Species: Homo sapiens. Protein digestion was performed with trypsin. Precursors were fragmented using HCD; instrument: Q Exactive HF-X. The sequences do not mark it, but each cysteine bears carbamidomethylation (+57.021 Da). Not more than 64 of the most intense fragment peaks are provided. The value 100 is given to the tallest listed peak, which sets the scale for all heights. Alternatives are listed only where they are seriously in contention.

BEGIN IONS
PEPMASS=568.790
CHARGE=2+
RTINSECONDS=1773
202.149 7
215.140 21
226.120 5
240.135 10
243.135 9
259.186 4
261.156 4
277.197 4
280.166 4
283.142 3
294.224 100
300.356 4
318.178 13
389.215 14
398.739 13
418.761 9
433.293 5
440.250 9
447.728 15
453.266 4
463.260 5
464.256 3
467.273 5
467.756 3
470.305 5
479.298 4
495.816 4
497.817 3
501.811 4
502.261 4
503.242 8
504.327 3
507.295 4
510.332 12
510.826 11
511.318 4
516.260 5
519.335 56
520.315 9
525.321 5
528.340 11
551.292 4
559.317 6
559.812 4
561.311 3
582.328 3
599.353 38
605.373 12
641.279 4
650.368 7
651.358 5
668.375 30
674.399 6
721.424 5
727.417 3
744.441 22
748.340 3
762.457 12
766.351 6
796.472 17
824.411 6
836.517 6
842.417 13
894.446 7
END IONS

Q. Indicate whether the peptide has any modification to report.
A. Affirmative: phosphorylation on S4.

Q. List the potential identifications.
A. LEKS[Phospho]PLAGNK, 0.99

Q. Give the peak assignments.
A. 261.156 y2, 318.178 y3, 389.215 y4, 599.353 y6, 766.351 y7, 894.446 y8, 447.728 y8²⁺, 243.135 b2, 582.328 y6-NH3, 668.375 y7-H3PO4, 748.340 y7-H2O, 796.472 y8-H3PO4, 398.739 y8-H3PO4²⁺, 463.260 y9-H3PO4²⁺, 503.242 y9-H2O²⁺, 440.250 b4-H3PO4, 721.424 b7-H3PO4, 215.140 a2